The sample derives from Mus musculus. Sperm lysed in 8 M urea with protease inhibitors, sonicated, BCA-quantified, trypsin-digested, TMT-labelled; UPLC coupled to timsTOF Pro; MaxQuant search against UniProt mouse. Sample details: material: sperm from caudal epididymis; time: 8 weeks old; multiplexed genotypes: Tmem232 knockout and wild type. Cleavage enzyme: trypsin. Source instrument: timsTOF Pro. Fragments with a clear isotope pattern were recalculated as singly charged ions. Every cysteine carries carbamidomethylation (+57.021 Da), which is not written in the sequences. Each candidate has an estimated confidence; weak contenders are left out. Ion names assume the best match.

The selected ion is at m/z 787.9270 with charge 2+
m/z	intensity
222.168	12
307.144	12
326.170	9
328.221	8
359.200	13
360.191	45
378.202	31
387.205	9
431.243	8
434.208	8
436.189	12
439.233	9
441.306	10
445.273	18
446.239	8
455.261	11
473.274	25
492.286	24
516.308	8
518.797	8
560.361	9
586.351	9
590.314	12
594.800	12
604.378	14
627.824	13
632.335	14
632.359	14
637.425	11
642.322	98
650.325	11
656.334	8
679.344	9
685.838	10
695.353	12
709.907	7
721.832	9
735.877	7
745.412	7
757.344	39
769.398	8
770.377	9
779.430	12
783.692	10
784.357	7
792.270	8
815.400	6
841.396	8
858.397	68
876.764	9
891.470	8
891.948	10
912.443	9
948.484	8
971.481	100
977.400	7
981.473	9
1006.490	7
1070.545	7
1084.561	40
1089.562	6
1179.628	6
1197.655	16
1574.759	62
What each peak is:
y3	359.200
y6	642.322
y7	757.344
y8	858.397
y9	971.481
y10	1084.561
y11	1197.655
b3	378.202
b5	604.378
y11-H2O	1179.628
y11-H2O^2	590.314
b3-H2O	360.191
b4-H2O	473.274
b5-H2O	586.351
int TLIL	441.306
ID: LYTLILTDPDAPSR
Confidence in the match: confident
Modifications: none
Chemical formula: C71H115N17O23
Error: +2.7 ppm
Share of listed intensity explained: 50%
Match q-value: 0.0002
Source protein: Phosphatidylethanolamine-binding protein 2 (Pbp2, Q8VIN1)